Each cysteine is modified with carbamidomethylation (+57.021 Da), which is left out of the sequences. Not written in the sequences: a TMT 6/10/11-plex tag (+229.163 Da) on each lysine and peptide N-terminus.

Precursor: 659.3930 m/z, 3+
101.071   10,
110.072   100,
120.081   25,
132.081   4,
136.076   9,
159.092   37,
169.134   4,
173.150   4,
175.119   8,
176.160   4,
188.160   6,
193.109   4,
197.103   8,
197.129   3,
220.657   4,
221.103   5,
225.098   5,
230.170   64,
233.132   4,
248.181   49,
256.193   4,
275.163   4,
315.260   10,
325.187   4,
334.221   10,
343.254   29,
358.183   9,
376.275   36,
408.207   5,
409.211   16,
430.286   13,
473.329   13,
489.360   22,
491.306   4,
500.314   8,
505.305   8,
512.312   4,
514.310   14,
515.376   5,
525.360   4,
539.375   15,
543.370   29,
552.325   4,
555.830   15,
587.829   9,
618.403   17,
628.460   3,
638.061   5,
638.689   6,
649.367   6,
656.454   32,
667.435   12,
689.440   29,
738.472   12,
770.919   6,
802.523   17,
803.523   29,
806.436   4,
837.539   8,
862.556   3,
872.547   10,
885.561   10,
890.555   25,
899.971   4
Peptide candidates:
- LSLIFSHM[Oxidation]LAEIK (about even)
- LSLIFSHM[Oxidation]LAELK (about even)
Leucine and isoleucine cannot be told apart here.
Neutral mass: 1975.157 Da
Marked peaks for the leading candidate: 376.275: y1; 489.360: y2; 618.403: y3; 689.440: y4; 802.523: y5; 343.254: b1; 430.286: b2; 543.370: b3; 656.454: b4; 803.523: b5; 890.555: b6; 514.310: b7++; 587.829: b8++; 885.561: y6-CH4SO; 525.360: b3-H2O; 872.547: b6-H2O; 505.305: b7-H2O++; 315.260: a1; 515.376: a3; 628.460: a4; 862.556: a6; 638.061: prec-CH4SO+++; 197.103: internal SH-CO; 225.098: internal SH; 110.072: immonium H; 120.081: immonium F; 230.170: tag ion

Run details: The origin of the sample is Mus musculus. The sample: material: CD4+ T cell blasts; extract: streptavidin affinity purification; mixed: p110δ-AviTag vs control pull-down, unstimulated vs TCR-stimulated. Digestion: trypsin. Mass spectrometer Q Exactive Plus, fragmentation HCD.